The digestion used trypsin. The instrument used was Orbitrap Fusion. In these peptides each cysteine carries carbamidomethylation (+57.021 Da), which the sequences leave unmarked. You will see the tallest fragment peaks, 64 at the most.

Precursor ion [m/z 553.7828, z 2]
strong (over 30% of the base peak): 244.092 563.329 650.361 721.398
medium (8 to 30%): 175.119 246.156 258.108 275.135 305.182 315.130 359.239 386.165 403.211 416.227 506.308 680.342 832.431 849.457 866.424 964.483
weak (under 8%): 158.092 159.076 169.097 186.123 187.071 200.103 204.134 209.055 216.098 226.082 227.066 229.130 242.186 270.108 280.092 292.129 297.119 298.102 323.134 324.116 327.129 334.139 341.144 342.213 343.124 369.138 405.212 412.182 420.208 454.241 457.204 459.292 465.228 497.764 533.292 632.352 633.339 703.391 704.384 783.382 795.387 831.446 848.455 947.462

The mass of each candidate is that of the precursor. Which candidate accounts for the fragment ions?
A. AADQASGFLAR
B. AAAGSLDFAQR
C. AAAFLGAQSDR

A

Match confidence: 99%
Annotated peaks:
mz,ion
158.092,y1-17
159.076,int AS
175.119,y1
187.071,int AD
200.103,int QA
216.098,int ASG
229.130,y2-17
244.092,int DQ
246.156,y2
258.108,b3
292.129,int SGF
315.130,int ADQ
342.213,y3-17
359.239,y3
369.138,b4-17
386.165,b4
405.212,int SGFL
416.227,y8-18^2+
457.204,b5
506.308,y4
563.329,y5
632.352,y6-18
633.339,y6-17
650.361,y6
703.391,y7-18
721.398,y7
831.446,y8-18
832.431,y8-17
849.457,y8
947.462,y9-17
964.483,y9